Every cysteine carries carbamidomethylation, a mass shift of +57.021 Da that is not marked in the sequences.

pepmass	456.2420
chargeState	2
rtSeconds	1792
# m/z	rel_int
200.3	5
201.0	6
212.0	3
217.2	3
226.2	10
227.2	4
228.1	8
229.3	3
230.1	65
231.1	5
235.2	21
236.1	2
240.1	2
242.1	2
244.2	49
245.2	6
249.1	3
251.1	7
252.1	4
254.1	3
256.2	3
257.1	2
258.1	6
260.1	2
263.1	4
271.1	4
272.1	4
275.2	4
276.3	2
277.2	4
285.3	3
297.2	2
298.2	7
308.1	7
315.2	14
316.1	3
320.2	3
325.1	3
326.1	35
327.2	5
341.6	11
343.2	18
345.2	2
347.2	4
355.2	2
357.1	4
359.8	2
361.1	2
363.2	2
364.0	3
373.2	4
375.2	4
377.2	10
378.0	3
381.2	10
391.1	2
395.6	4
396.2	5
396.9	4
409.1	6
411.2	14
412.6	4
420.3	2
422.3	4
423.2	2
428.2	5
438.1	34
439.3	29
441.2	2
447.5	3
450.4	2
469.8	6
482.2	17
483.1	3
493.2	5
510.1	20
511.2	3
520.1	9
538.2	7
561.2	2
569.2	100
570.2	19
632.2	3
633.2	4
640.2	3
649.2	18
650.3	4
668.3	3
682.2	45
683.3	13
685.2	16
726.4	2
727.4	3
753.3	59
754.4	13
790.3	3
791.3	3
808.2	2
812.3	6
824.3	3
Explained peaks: y2 244.2, y3 381.2, y4 438.1, y5 569.2, y6 682.2, y6++ 341.6, y7 753.3, y7++ 377.2, b3 230.1, b4 343.2, b7 668.3, y2-H2O 226.2, y3-H2O 363.2, b3-H2O 212.0, b4-H2O 325.1, a4 315.2, y5 isotope 570.2, y6 isotope 683.3, y7 isotope 754.4
Leading candidate: SAAIMGHPK
Estimated confidence: 99%
Elemental formula: C39H66N12O11S | Precursor error: -0.0 ppm | Matched intensity: 52% | Bonds covered: 6 of 8 | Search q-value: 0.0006 | Measured neutral mass: 910.469 Da | Order taken from the database: S1-A2, P8-K9

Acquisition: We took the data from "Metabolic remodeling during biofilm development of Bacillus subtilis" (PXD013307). Organism(s): Bacillus subtilis subsp. subtilis NCIB 3610 = ATCC 6051 = DSM 10. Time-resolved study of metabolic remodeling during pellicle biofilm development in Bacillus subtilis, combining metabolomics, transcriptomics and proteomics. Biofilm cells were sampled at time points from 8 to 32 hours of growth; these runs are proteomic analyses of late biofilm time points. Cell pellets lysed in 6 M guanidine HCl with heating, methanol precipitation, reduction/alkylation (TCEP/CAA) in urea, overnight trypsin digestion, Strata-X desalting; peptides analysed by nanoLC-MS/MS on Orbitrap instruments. Experimental condition: strain: NCIB 3610; material: pellicle biofilm cells; time: 28 h. The protease used was trypsin. Fragmentation mode: HCD. MS2 resolution: low (0.5 m/z tolerance).